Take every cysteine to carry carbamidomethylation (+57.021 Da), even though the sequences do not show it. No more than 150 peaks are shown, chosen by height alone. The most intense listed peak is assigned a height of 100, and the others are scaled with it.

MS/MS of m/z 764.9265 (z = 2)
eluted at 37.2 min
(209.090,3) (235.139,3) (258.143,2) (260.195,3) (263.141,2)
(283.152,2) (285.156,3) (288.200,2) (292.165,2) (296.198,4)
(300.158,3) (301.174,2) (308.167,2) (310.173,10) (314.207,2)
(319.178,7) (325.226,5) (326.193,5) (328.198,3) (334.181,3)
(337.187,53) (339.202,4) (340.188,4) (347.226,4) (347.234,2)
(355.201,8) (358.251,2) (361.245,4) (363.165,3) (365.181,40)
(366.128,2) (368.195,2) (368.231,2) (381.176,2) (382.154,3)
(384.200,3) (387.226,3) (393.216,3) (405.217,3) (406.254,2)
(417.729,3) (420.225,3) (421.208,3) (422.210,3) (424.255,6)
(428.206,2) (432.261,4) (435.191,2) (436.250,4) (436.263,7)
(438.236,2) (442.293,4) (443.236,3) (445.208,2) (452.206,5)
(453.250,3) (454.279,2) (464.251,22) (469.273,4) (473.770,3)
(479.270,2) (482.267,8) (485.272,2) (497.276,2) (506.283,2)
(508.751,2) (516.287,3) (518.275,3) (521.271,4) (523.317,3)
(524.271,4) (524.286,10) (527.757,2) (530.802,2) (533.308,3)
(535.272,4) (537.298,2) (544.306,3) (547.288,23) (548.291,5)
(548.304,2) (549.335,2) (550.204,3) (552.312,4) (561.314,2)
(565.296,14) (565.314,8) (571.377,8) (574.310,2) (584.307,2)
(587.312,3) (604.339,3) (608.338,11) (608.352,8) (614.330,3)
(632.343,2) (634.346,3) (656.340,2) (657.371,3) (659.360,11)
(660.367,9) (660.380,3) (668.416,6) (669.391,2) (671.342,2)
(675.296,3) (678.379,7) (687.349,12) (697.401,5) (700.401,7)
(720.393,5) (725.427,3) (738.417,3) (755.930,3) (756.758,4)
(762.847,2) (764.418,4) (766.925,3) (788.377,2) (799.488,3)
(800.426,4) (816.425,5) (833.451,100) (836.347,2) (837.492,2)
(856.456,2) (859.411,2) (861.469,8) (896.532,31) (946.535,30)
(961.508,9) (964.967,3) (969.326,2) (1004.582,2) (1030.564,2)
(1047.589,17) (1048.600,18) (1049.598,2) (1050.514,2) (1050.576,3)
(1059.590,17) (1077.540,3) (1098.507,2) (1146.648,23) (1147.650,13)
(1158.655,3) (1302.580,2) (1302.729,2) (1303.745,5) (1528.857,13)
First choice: EPGVVTLPQGLQYK
Match confidence: 99%
Elemental formula: C70H113N17O21 | Calculated monoisotopic mass: 1527.8297 Da | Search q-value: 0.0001 | Species: Caulobacter vibrioides | Neutral mass: 1527.838 Da | Order not shown by the fragments: G3-V4, P8-Q9, G10-L11, Y13-K14
Annotated peaks:
833.451 y7
365.181 b4-18
946.535 y8
1146.648 y10
464.251 b5-18
1048.600 y9 iso1
1047.589 y9
565.296 b6-18
1147.650 y10 iso1
687.349 internal PQGLQY
608.338 y5
310.173 y2
961.508 b10-17
565.314 y10-17(2+)
700.401 y13(2+)
678.379 b7-18
816.425 y7-17
339.202 internal LPQ
296.198 internal VTL-18
420.225 y3-18
421.208 y3-17
473.770 y8(2+)
209.090 b2-18
533.308 y4-18
1030.564 y9-17
314.207 internal VTL
438.236 y3
1049.598 y9 iso2
1302.729 y12
292.165 y2-18
Probable second peptide in the scan: ALGQVYPAAQALVAR (2+), giving b5 469.273, b6 632.343, b8 800.426, y9 896.532, y10 1059.590, y11 1158.655

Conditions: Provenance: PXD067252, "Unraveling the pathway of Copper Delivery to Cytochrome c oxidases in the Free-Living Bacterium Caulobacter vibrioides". Species sampled: Caulobacter vibrioides NA1000. Sample details: strain: NA1000; material: whole cells. The digestion used trypsin. The instrument used was timsTOF Pro.